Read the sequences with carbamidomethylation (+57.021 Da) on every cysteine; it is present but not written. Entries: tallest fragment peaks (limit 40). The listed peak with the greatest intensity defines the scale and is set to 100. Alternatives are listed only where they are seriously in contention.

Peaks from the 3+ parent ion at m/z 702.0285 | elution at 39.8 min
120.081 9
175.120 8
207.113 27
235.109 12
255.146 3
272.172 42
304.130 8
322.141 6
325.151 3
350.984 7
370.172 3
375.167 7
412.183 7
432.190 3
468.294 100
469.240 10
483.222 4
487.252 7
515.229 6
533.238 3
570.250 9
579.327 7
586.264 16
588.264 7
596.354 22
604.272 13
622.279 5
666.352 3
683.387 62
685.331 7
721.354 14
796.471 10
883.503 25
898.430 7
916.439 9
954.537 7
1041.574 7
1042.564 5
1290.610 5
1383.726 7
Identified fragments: 120.08 imm(F), 175.12 y1, 207.11 a2, 235.11 b2, 255.15 y2-NH3, 272.17 y2, 304.13 b3-H2O, 322.14 b3, 375.17 b4-H2O, 432.19 b5-H2O, 468.29 y4, 533.24 b6-H2O, 579.33 y5-NH3, 596.35 y5, 604.27 b7-H2O, 622.28 b7, 683.39 y6, 721.35 b8, 796.47 y7, 883.50 y8, 954.54 y9, 1041.57 y10, 1290.61 b15-H2O, 1383.73 y14
Proposed sequence: SFSAGTAVPSSASASLSQPVPR
How sure: almost certain
Other possibilities: n/a
PTMs: none | Formula: C90H146N26O32 | Precursor mass error: +1.9 ppm | Share of listed intensity explained: 79% | Protein: Lysine-specific demethylase RSBN1L (RSBN1L, Q6PCB5) | Location: 105-126

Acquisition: Derived from Homo sapiens. For these spectra the fragmentation method was HCD.